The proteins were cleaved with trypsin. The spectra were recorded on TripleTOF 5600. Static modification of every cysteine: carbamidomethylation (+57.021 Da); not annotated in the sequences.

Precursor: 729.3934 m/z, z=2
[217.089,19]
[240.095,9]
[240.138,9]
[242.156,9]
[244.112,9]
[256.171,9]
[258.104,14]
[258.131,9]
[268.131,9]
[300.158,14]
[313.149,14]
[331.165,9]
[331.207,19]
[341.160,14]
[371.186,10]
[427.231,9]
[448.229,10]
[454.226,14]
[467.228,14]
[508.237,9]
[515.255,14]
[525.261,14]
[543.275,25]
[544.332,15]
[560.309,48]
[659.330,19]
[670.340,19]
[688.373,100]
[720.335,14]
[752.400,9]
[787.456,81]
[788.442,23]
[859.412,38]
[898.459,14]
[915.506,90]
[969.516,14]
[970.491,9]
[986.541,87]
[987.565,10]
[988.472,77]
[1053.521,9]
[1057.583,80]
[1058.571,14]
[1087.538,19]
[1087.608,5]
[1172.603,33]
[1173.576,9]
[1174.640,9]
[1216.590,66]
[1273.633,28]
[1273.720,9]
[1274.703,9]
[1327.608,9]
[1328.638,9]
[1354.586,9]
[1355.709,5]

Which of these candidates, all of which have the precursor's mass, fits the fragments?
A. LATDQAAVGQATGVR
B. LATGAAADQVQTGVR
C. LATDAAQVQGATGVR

C

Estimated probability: 99%
Explained peaks: y7 = 688.373 | y9 = 915.506 | y10 = 986.541 | y8 = 787.456 | y11 = 1057.583 | y6 = 560.309 | y12 = 1172.603 | y13 = 1273.633 | b6 = 543.275 | y3 = 331.207 | b5-H2O = 454.226 | b6-H2O = 525.261 | b9 = 898.459 | y10-NH3 = 969.516 | int(AQVQ) = 427.231 | b8-H2O = 752.400